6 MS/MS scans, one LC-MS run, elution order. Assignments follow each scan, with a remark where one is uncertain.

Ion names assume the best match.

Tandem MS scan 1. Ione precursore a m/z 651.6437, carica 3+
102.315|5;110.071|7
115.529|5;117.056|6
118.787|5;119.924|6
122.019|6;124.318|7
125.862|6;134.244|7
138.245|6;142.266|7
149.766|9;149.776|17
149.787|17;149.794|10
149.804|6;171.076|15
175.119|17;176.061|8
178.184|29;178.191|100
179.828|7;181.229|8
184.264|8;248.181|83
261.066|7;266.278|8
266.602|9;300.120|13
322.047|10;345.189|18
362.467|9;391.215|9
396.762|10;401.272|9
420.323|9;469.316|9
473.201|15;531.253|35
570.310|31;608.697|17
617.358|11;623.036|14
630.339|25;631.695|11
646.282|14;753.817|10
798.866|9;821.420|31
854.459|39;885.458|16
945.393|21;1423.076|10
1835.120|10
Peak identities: no assignments
Call: no confident match

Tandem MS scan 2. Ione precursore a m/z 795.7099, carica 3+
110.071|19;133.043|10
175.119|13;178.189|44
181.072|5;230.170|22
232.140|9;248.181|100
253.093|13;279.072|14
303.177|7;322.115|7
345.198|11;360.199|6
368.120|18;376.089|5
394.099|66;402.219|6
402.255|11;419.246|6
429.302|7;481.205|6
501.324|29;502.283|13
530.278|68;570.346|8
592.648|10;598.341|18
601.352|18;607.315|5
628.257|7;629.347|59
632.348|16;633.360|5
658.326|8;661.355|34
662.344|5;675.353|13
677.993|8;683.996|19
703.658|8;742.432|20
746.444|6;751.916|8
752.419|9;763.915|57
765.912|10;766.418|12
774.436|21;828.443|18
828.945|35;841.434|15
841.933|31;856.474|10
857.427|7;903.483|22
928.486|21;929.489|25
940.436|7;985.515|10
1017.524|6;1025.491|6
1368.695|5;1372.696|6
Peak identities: no assignments
Call: not identified

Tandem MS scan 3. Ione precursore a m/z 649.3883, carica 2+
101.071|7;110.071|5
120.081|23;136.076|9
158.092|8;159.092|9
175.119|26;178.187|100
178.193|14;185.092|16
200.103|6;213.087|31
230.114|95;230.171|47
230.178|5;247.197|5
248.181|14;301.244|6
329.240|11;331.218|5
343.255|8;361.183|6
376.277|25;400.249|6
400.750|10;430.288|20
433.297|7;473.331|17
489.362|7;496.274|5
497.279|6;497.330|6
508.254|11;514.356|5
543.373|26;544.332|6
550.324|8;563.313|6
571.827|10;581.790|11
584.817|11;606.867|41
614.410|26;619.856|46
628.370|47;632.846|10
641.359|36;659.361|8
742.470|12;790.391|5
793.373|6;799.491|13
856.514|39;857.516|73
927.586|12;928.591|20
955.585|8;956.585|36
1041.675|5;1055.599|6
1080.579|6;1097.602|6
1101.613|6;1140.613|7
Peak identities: no assignments
Call: unassigned

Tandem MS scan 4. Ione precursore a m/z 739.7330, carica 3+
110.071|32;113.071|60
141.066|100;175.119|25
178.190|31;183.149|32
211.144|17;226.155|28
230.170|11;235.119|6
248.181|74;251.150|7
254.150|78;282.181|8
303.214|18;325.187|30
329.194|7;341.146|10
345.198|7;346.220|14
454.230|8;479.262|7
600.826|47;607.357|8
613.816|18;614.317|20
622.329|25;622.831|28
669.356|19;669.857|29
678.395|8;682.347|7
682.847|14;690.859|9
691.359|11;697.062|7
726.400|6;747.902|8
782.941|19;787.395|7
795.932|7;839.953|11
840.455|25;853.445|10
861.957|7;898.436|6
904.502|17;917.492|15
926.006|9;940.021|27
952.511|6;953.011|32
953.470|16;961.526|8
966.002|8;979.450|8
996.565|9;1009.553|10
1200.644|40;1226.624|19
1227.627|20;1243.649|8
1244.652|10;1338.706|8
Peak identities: no assignments
Call: unassigned

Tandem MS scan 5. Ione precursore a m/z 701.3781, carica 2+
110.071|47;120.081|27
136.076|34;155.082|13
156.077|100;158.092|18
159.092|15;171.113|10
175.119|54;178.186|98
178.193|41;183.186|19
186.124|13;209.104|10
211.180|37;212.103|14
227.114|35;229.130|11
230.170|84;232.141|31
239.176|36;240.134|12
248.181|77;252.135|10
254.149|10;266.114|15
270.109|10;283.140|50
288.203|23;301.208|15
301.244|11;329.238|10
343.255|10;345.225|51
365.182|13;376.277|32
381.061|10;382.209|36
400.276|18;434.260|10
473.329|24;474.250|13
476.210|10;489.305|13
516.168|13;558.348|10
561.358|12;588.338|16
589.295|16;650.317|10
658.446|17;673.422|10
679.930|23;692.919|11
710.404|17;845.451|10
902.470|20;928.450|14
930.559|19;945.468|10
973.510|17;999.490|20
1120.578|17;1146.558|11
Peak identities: no assignments
Call: not identified

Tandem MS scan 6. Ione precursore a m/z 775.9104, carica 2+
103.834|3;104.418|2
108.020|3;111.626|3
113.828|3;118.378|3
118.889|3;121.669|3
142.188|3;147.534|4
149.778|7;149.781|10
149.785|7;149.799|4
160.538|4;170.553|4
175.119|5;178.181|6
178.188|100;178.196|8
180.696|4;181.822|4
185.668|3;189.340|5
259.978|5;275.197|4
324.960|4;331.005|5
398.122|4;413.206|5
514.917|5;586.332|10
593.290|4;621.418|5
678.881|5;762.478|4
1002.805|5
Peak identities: no assignments
Call: none found

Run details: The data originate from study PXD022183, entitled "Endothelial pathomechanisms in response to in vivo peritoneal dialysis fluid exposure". The material is from Homo sapiens. Micro-dissected arteriolar rings lysed in urea/thiourea/CHAPS buffer, FASP tryptic digestion, TMT 10-plex labelling, pooled, high-pH reverse-phase offline fractionation, low-pH nano-LC-MS/MS with data-dependent top-15 HCD on Orbitrap. Digestion was done with trypsin. The mass spectrometer used was Q Exactive, with HCD as the fragmentation method.